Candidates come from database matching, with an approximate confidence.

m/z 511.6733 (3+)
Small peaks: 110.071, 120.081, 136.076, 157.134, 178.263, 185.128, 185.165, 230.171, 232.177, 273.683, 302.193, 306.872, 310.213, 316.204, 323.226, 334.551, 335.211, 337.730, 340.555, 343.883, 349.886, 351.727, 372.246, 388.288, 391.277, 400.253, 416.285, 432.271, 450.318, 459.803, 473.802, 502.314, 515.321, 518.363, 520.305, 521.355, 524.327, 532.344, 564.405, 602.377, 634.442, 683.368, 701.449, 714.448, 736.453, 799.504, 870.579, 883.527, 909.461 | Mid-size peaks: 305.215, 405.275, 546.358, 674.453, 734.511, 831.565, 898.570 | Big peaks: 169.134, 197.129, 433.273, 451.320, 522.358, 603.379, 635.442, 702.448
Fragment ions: 451.320 (y1 +K(+304.21)), 522.358 (y2 +A), 635.442 (y3 +I), 734.511 (y4 +V), 831.565 (y5 +P), 416.285 (y5++), 433.273 (b1 +(+304.21)-Q), 546.358 (b2 +L), 603.379 (b3 +G), 702.448 (b4 +V), 799.504 (b5 +P), 898.570 (b6 +V), 405.275 (a1), 518.363 (a2), 674.453 (a4), 870.579 (a6), 157.134 (int IA-CO), 169.134 (int VP-CO), 185.128 (int IA), 197.129 (int VP), 310.213 (int PVI), 305.215 (whole tag)
Candidate sequences:
1) (+304.21)-QLGVPVIAK(+304.21), probability 99%
Molecular formula: C59[13C]14H127N13[15N]4O17; Calculated mass: 1531.9947 Da; Mass error: +2.2 ppm; Matched intensity: 81%; Bond coverage: 8 of 8; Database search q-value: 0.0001; Species: Mus musculus; Order not fixed by the main ion series: none

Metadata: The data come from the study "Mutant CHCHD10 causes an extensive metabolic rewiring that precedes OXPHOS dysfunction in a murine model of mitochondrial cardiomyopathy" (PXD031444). The sample is from Mus musculus. Recorded for this sample: material: heart. Cleavage enzyme: trypsin. Spectra were recorded on Orbitrap Fusion Lumos using HCD fragmentation.